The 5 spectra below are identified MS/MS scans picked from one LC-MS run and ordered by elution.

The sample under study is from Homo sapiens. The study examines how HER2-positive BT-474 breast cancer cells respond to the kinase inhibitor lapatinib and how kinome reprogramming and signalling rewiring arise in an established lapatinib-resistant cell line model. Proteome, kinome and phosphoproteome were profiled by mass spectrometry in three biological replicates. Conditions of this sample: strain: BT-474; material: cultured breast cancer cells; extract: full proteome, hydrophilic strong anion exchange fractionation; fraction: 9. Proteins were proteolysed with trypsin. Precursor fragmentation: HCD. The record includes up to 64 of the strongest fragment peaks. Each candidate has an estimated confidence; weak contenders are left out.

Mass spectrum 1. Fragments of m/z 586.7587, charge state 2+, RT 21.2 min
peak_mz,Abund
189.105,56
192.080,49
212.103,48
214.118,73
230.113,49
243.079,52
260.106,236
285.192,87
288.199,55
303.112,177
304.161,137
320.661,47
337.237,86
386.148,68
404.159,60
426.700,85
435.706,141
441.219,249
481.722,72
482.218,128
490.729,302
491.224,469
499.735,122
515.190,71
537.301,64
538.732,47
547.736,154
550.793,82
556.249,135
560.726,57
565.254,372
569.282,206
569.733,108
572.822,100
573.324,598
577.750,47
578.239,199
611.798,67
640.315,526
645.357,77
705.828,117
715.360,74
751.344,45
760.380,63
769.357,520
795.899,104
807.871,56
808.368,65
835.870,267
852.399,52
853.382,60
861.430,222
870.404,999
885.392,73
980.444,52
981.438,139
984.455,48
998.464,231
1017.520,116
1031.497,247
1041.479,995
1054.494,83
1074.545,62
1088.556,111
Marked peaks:
m/z 212.103: QT-H2O internal
m/z 230.113: QT internal
m/z 303.112: b2
m/z 304.161: y2
m/z 320.661: y5(2+)
m/z 386.148: b3-H2O
m/z 404.159: b3
m/z 426.700: y7-H2O(2+)
m/z 435.706: y7(2+)
m/z 441.219: y3
m/z 490.729: y8-H2O(2+)
m/z 491.224: y8-NH3(2+)
m/z 499.735: y8(2+)
m/z 515.190: b4-H2O
m/z 569.282: y4
m/z 577.750: precursor-H2O(2+)
m/z 578.239: precursor-NH3(2+)
m/z 640.315: y5
m/z 751.344: y6-H2O
m/z 769.357: y6
m/z 852.399: y7-H2O
m/z 853.382: y7-NH3
m/z 870.404: y7
m/z 980.444: y8-H2O
m/z 981.438: y8-NH3
m/z 998.464: y8
Assignment: [Carbamyl]-MQTEAQHER, 99%
PTMs: carbamylation on the N-terminus
Chemical formula: C45H73N17O18S
Protein match: Serine/threonine-protein kinase TAO3 (TAOK3, Q9H2K8)

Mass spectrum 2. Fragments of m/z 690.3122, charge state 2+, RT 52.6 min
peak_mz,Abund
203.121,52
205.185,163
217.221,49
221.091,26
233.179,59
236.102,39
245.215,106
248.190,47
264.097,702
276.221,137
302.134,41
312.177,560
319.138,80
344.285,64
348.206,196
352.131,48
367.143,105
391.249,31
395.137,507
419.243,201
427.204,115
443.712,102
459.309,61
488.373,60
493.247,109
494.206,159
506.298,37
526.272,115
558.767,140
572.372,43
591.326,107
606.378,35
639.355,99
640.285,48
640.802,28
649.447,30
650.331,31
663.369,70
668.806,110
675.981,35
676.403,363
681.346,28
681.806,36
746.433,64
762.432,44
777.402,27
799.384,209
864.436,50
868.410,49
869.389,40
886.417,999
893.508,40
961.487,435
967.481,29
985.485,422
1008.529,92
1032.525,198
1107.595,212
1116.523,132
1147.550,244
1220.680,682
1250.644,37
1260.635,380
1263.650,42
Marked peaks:
m/z 236.102: a2
m/z 264.097: b2
m/z 312.177: y2
m/z 367.143: a3
m/z 395.137: b3
m/z 427.204: y3
m/z 443.712: y7(2+)
m/z 493.247: y8(2+)
m/z 494.206: b4
m/z 526.272: y4
m/z 558.767: y9(2+)
m/z 639.355: y5
m/z 799.384: y6
m/z 868.410: y7-H2O
m/z 869.389: y7-NH3
m/z 886.417: y7
m/z 967.481: y8-H2O
m/z 985.485: y8
m/z 1116.523: y9
Assignment: [Carbamyl]-GYMVSC[Carbamidomethyl]LVDHR, 99%
PTMs: carbamylation on the N-terminus and carbamidomethylation on C6
Chemical formula: C57H90N18O18S2
Protein match: Golgi apparatus protein 1 (GLG1, Q92896)

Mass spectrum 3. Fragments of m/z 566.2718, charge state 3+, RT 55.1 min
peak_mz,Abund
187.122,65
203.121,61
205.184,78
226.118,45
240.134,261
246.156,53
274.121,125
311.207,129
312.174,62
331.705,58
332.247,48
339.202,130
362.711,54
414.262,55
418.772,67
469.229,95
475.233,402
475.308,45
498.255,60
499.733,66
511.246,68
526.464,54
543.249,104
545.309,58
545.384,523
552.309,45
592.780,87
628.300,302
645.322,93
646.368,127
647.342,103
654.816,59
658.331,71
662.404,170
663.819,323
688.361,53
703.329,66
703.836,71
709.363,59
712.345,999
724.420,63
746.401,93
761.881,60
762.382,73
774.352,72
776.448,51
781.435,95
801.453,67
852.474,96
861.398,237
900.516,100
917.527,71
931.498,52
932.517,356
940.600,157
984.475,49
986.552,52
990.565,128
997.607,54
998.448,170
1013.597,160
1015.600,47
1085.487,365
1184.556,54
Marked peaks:
m/z 240.134: PAA internal
m/z 274.121: b2
m/z 312.174: y2
m/z 339.202: VPAA internal
m/z 475.233: y12(3+)
m/z 498.255: y3
m/z 499.733: y7(2+)
m/z 543.249: y8(2+)
m/z 592.780: y9(2+)
m/z 628.300: y10(2+)
m/z 645.322: y4
m/z 654.816: y11-H2O(2+)
m/z 663.819: y11(2+)
m/z 703.836: y12-NH3(2+)
m/z 712.345: y12(2+)
m/z 761.881: y13(2+)
m/z 762.382: y13(2+)+i
m/z 861.398: y6
m/z 998.448: y7
m/z 1085.487: y8
m/z 1184.556: y9
Assignment: [Carbamyl]-MVPAAVSHSEFWHR, 99%
PTMs: carbamylation on the N-terminus
Chemical formula: C76H109N23O20S
Protein match: BSD domain-containing protein 1 (BSDC1, Q9NW68)

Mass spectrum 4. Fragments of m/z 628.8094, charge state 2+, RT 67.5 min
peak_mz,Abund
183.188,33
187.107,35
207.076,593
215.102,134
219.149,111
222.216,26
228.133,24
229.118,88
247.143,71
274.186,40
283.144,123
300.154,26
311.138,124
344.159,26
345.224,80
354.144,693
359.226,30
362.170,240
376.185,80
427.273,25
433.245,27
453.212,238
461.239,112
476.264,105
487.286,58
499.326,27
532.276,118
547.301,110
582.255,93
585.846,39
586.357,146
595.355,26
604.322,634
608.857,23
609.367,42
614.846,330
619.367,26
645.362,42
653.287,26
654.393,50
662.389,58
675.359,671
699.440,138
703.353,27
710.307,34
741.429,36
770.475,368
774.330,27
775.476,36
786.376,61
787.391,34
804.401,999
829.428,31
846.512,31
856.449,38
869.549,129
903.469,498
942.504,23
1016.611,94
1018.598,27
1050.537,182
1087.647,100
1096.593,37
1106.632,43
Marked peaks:
m/z 207.076: b1
m/z 219.149: FV-CO internal
m/z 229.118: VE internal
m/z 247.143: FV internal
m/z 274.186: y2
m/z 300.154: VEA internal
m/z 345.224: y3
m/z 354.144: b2
m/z 376.185: FVE internal
m/z 453.212: b3
m/z 476.264: y4
m/z 547.301: y5
m/z 582.255: b4
m/z 604.322: y6
m/z 653.287: b5
m/z 675.359: y7
m/z 710.307: b6
m/z 804.401: y8
m/z 903.469: y9
m/z 1050.537: y10
Assignment: [Carbamyl]-YFVEAGAMAVR, 99%
PTMs: carbamylation on the N-terminus
Chemical formula: C56H85N15O16S
Protein match: T-complex protein 1 subunit alpha (TCP1, P17987)

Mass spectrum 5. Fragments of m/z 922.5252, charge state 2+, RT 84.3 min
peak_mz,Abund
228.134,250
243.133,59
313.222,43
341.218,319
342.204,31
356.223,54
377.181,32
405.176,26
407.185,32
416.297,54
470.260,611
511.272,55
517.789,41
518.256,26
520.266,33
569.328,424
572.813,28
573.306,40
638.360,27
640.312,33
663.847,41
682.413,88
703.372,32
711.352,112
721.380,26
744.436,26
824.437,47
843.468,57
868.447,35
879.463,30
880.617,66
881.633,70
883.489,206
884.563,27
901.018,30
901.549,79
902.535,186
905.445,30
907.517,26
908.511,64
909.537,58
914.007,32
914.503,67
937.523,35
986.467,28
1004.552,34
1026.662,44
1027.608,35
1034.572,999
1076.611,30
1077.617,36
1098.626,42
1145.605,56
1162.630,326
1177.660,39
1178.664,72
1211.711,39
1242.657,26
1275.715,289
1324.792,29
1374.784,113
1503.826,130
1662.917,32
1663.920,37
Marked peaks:
m/z 228.134: b2
m/z 243.133: IE internal
m/z 313.222: a3
m/z 341.218: b3
m/z 342.204: IEV internal
m/z 470.260: b4
m/z 511.272: y4
m/z 517.789: y9(2+)
m/z 569.328: b5
m/z 572.813: y10-H2O(2+)
m/z 573.306: y10-NH3(2+)
m/z 638.360: y11(2+)
m/z 640.312: y5
m/z 682.413: b6
m/z 711.352: y6
m/z 824.437: y7
m/z 907.517: b8
m/z 914.007: precursor-NH3(2+)
m/z 914.503: precursor-NH3(2+)+i
m/z 937.523: y8
m/z 1034.572: y9
m/z 1145.605: y10-NH3
m/z 1162.630: y10
m/z 1275.715: y11
m/z 1374.784: y12
m/z 1503.826: y13
Assignment: [Carbamyl]-ALIEVLQPLIAEHQAR, 99%
PTMs: carbamylation on the N-terminus
Chemical formula: C82H138N24O24
Protein match: Tryptophan--tRNA ligase, cytoplasmic (WARS1, P23381)